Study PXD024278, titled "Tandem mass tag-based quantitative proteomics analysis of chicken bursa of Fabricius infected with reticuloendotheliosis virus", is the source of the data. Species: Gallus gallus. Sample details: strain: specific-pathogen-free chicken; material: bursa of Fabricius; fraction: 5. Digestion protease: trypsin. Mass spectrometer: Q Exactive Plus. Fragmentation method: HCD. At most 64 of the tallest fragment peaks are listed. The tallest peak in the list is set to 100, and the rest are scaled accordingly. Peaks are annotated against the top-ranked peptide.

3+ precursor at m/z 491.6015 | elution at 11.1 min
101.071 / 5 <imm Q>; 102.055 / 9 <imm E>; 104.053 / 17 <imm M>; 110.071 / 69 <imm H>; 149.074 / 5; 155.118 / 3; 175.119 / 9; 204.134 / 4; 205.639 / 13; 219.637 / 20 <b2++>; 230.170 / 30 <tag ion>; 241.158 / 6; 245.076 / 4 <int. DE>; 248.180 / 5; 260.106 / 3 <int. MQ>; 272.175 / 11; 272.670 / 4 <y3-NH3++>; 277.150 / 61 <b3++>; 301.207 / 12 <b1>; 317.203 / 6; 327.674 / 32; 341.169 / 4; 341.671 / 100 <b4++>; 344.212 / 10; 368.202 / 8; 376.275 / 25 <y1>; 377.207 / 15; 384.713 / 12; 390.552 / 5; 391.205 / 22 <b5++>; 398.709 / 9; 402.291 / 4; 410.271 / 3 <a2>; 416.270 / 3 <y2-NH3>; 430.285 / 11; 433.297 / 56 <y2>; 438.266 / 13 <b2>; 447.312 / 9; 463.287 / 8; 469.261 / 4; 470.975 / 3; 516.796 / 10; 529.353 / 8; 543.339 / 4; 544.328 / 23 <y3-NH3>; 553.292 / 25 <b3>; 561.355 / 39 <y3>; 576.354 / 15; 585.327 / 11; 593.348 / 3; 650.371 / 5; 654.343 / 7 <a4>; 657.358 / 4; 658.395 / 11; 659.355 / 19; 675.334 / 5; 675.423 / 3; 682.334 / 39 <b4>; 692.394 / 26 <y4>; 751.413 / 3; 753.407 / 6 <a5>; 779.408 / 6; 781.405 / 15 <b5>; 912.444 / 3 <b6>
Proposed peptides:
- (+229.16)-AHDEVMQGK(+229.16) (confidence 99%)
Modifications: a TMT 6/10/11-plex tag on the N-terminus and a TMT 6/10/11-plex tag on K9; Precursor error: -2.2 ppm; Share of listed intensity explained: 68%; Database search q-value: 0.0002; From protein: Telomerase-binding protein EST1A (SMG6, A0A8V1AM23); Precursor neutral mass: 1471.783 Da; Order taken from the database: none